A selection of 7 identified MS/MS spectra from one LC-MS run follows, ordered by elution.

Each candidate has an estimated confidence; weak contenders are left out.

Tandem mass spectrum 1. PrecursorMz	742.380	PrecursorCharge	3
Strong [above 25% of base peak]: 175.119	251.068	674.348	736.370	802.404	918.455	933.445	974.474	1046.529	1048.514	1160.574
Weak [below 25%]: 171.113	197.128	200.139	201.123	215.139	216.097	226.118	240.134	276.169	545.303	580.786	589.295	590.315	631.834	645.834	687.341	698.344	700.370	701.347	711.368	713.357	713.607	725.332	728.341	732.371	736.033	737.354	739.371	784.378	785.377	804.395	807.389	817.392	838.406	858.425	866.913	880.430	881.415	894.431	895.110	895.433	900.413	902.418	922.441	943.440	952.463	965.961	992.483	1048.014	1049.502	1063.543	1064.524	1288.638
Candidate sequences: {"KFSQVSEEKNIMQEQLER picked at isotope +2": "high"}
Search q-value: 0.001
Fragment ions:
mz,ion
175.119,y1
545.303,y4
674.348,y5
802.404,y6
933.445,y7
1046.529,y8
1160.574,y9
580.786,y9(2+)
817.392,y13(2+)
974.474,y16(2+)
1048.014,y17(2+)
276.169,b2
1063.543,b9
589.295,b10(2+)
645.834,b11(2+)
711.368,b12(2+)
785.377,y6-17
858.425,y14-17(2+)
922.441,y15-17(2+)
965.961,y16-17(2+)
895.433,b15-17(2+)
736.033,prec-17(3+)
216.097,int(SQ)
736.370,prec-17(3+) isotope
1048.514,y17(2+) isotope

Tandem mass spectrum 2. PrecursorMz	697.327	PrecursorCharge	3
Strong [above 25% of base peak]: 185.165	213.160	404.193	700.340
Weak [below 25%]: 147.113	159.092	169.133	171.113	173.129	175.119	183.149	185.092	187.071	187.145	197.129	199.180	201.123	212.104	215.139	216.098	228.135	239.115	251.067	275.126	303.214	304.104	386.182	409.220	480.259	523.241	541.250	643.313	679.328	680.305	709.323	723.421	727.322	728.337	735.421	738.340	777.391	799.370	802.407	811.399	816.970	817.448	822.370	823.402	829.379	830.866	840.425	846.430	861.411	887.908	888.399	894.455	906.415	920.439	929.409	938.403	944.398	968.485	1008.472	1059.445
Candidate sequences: {"AGVYKLSFYDDEGYAAYR picked at isotope +2": "fairly high"}
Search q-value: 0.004
Fragment ions:
mz,ion
175.119,y1
409.220,y3
480.259,y4
643.313,y5
700.340,y6
829.379,y7
944.398,y8
1059.445,y9
228.135,b3

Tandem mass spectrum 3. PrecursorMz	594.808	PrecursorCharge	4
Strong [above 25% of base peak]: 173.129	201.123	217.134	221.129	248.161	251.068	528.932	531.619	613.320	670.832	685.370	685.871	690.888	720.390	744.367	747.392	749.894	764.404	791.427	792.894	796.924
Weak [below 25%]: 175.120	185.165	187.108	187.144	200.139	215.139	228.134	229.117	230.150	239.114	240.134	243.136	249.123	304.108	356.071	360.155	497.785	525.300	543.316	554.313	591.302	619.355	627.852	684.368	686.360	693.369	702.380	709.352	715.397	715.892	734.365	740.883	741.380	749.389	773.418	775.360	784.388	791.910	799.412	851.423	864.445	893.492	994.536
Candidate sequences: {"TFKLETAPFDARFPYTNQTK picked at isotope +1": "high"}
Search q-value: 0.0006
Fragment ions:
mz,ion
248.161,y2
591.302,y5
851.423,y7
613.320,y10(2+)
670.832,y11(2+)
744.367,y12(2+)
792.894,y13(2+)
528.932,y13(3+)
249.123,b2
720.390,b6
791.427,b7
230.150,y2-18
784.388,y13-17(2+)
702.380,b6-18
773.418,b7-18
221.129,a2
215.139,int(LE-28)
243.136,int(LE)
360.155,int(PFD)
734.365,int(PFDARF)

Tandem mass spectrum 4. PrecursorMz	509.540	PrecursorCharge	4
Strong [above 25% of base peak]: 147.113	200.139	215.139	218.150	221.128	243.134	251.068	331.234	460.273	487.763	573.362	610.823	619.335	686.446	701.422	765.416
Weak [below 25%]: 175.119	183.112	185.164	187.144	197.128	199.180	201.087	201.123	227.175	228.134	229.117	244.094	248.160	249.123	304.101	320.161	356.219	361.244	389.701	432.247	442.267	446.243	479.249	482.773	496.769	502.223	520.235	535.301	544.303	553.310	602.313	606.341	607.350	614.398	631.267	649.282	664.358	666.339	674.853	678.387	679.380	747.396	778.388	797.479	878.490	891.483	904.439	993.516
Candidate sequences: {"NIKHNGNLTLDQIIEIAK picked at isotope +1": "high"}
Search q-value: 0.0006
Fragment ions:
mz,ion
147.113,y1
218.150,y2
331.234,y3
460.273,y4
573.362,y5
686.446,y6
228.134,b2
664.358,b6
778.388,b7
389.701,b7(2+)
891.483,b8
446.243,b8(2+)
496.769,b9(2+)
553.310,b10(2+)
610.823,b11(2+)
674.853,b12(2+)
606.341,b16(3+)
201.123,y2-17
442.267,y4-18
797.479,y7-17
487.763,b9-18(2+)
544.303,b10-18(2+)
602.313,b11-17(2+)
666.339,b12-17(2+)
200.139,a2
187.144,int(LT-28)
197.128,int(LT-18)
199.180,int(II-28)
215.139,int(LT)
227.175,int(II)
229.117,int(LD)
243.134,int(IE)
244.094,int(DQ)
356.219,int(IIE)

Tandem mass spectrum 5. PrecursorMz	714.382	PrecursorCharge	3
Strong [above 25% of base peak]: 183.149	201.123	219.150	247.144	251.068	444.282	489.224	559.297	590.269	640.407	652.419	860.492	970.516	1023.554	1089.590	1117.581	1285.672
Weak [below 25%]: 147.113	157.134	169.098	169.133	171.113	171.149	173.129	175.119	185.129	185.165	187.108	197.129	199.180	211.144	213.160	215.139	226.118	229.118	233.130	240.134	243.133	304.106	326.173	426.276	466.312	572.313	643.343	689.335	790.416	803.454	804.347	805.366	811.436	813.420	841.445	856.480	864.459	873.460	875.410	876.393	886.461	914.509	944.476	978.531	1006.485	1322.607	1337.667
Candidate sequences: {"RIPVSVTCNFYGYPVPTVK picked at isotope +1": "fairly high"}
Fragment ions:
mz,ion
147.113,y1
444.282,y4
640.407,y6
803.454,y7
860.492,y8
1023.554,y9
466.312,b4
652.419,b6
856.480,b8
970.516,b9
1117.581,b10
559.297,b10(2+)
1337.667,b12
426.276,y4-18
175.119,b3-18(2+)
1089.590,a10

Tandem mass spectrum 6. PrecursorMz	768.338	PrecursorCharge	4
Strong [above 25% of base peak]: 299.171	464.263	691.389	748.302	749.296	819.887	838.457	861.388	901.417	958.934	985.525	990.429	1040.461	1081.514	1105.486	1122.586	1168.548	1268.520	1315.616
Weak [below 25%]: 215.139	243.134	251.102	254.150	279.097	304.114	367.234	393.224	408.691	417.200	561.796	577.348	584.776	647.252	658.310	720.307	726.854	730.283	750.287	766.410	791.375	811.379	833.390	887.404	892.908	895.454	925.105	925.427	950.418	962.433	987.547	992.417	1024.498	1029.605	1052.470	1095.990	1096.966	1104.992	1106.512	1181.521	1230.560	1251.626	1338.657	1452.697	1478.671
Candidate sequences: {"ACSRDNTLEYDYGENSEHFFNLAAFR picked at isotope +1": "fairly high"}
Fragment ions:
mz,ion
393.224,y3
464.263,y4
577.348,y5
691.389,y6
838.457,y7
985.525,y8
1122.586,y9
561.796,y9(2+)
1251.626,y10
1338.657,y11
1452.697,y12
726.854,y12(2+)
791.375,y13(2+)
819.887,y14(2+)
901.417,y15(2+)
958.934,y16(2+)
1040.461,y17(2+)
1104.992,y18(2+)
647.252,b6
748.302,b7
861.388,b8
990.429,b9
1268.520,b11
811.379,y14-17(2+)
892.908,y15-17(2+)
950.418,y16-17(2+)
720.307,a7
833.390,a8
962.433,a9
215.139,int(TL)
243.134,int(LE)
251.102,int(YD-28)
279.097,int(YD)
299.171,int(NLA)
1105.486,y18(2+) isotope

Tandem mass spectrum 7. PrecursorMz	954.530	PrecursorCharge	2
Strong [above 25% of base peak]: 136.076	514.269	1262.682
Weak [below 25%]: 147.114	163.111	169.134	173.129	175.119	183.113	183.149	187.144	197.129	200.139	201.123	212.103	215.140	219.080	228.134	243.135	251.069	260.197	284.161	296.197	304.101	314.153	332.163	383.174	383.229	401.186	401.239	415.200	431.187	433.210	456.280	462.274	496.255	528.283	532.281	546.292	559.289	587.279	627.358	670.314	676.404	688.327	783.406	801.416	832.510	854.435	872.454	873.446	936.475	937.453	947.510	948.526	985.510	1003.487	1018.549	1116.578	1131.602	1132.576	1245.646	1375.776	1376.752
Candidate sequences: {"VTISMIPFADGVTIAMKL picked at isotope +1": "high"}
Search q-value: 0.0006
Fragment ions:
mz,ion
260.197,y2
462.274,y4
676.404,y6
947.510,y9
1018.549,y10
1262.682,y12
1375.776,y13
201.123,b2
401.239,b4
532.281,b5
1132.576,b11
1245.646,y12-17
183.113,b2-18
296.197,b3-18
383.229,b4-18
514.269,b5-18
627.358,b6-18
173.129,a2
187.144,int(TI-28)
197.129,int(TI-18)
215.140,int(TI)
219.080,int(SM)
314.153,int(ISM-18)
332.163,int(ISM)
433.210,int(TISM)
587.279,int(PFADGV)

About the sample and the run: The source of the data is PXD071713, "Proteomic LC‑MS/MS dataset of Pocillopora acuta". The biological source of the sample is Pocillopora acuta. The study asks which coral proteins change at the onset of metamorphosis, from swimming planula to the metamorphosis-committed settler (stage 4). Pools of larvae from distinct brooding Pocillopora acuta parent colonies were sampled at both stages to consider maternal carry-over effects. Pools of 10 larvae extracted with TFA and neutralised with Tris, reduced (TCEP), alkylated (chloroacetamide), trypsin-digested and C18-desalted. NanoLC on CSH C18 with a 45 min gradient, Q Exactive HF, positive ESI, Top20 DDA. Experimental condition: material: whole larvae (pool of 10); time: planula larva. Cleavage enzyme: trypsin. MS/MS on Q Exactive HF, fragmentation by HCD.